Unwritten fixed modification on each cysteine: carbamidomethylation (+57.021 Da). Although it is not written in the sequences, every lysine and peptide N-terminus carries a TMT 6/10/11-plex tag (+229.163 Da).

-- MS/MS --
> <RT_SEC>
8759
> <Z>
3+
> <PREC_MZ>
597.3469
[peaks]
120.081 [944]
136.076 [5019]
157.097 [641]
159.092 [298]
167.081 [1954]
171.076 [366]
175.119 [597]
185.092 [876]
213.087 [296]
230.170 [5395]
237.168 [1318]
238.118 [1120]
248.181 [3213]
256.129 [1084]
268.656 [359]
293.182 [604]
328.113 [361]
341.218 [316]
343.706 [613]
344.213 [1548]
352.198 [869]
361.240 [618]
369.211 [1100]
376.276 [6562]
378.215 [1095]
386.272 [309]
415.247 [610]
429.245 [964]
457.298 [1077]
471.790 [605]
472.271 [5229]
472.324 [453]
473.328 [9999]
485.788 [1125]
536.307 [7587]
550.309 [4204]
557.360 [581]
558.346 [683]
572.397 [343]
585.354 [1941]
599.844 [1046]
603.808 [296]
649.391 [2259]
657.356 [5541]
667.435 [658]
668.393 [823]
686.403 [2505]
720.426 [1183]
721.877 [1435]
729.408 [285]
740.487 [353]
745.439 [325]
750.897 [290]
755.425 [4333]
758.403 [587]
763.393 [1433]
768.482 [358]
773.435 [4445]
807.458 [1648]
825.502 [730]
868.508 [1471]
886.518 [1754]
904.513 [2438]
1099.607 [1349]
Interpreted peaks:
  376.276 y1
  536.307 y2
  268.656 y2++
  649.391 y3
  720.426 y4
  807.458 y5
  904.513 y6
  344.213 b1
  472.271 b2
  585.354 b3
  686.403 b4
  773.435 b5
  886.518 b6
  668.393 b4-H2O
  755.425 b5-H2O
  868.508 b6-H2O
  557.360 a3
  745.439 a5
  157.097 internal PS-CO
  167.081 internal PS-H2O
  185.092 internal PS
  238.118 internal PSA-H2O
  256.129 internal PSA
  369.211 internal LPSA
  230.170 intact tag
First choice: NQLTSLPSAICK
Estimated probability: 0.99
Alternative assignments: n/a
PTMs: only the fixed ones; Elemental formula: C72[13C]8H138N18[15N]2O23S; Calculated mass: 1789.0174 Da; Share of listed intensity explained: 54%; Backbone bonds with an ion: 11 of 11; Protein: Protein flightless-1 homolog (FLII, Q13045); Protein positions: 279-290; Taxon: Homo sapiens; Precursor neutral mass: 1789.019 Da; Order not shown by the fragments: none

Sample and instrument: The sample was obtained from Homo sapiens. The sample: material: lung tissue; clinical group: never-smoker lung adenocarcinoma without EGFR or ALK alteration; extract: tryptic peptides, high-pH reversed-phase fraction, global proteome; fraction: 16. The digesting enzyme was trypsin. Fragmentation by HCD; spectra measured on Q Exactive.